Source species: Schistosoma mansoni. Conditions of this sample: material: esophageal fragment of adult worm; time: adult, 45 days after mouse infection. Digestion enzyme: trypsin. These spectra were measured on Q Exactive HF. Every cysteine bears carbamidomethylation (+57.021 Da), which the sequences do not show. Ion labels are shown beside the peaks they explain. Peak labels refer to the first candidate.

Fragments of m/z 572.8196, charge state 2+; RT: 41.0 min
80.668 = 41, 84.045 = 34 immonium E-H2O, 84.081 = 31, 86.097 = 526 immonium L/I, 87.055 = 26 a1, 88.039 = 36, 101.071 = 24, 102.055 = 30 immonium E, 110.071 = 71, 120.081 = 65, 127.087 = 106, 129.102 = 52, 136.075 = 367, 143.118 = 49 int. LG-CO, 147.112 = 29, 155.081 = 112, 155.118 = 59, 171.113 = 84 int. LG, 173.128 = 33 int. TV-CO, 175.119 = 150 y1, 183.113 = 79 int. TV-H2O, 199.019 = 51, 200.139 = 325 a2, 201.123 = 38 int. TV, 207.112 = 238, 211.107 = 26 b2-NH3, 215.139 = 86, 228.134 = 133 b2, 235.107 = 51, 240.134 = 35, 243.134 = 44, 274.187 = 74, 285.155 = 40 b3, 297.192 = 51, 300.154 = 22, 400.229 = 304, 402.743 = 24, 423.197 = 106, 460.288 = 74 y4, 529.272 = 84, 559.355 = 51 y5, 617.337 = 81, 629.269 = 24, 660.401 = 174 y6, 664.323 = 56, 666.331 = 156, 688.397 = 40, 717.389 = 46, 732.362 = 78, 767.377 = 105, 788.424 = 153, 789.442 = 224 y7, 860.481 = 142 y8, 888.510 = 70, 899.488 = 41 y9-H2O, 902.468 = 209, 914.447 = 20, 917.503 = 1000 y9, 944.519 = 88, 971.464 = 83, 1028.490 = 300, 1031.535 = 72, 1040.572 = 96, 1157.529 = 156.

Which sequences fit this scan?
#1 NLGAETVTAIR [99%]
Likely co-fragmented peptide: AYGPGLEGGFTHEPQR (3+), giving b2 235.11, y3 400.23, y4 529.27, y5 666.33, y6 767.38, y7 914.45, y8 971.46, y9 1028.49, y10 1157.53